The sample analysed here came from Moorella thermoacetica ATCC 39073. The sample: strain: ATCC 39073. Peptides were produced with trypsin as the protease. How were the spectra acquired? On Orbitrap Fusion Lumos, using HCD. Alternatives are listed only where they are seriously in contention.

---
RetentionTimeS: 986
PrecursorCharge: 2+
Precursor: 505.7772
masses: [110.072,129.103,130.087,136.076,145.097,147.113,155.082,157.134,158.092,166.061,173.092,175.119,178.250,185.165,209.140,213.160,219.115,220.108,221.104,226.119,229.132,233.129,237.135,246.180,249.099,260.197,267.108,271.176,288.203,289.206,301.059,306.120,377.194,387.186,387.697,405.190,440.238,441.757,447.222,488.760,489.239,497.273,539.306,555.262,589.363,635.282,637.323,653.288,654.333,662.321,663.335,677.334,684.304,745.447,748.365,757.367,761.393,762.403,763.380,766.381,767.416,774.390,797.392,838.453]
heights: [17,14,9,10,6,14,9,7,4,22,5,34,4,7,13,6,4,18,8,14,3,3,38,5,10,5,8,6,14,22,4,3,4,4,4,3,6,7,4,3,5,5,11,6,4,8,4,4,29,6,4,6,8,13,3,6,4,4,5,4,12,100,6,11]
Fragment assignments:
y1 175.12
y4 539.31
y5 654.33
y6 767.42
y7 838.45
b2 173.09
y1-NH3 158.09
b2-H2O 155.08
b3-H2O 226.12
a2 145.10
imm(H) 110.07
Best candidate: ATALDNLHR
ID confidence: 0.90
PTMs: none | Formula: C42H71N15O14 | Calculated monoisotopic mass: 1009.5305 Da | Precursor mass error: +9.2 ppm | Bonds covered: 5 of 8 | Observed mass: 1009.540 Da | Stretches of unproven order: A1-T2, N6-H8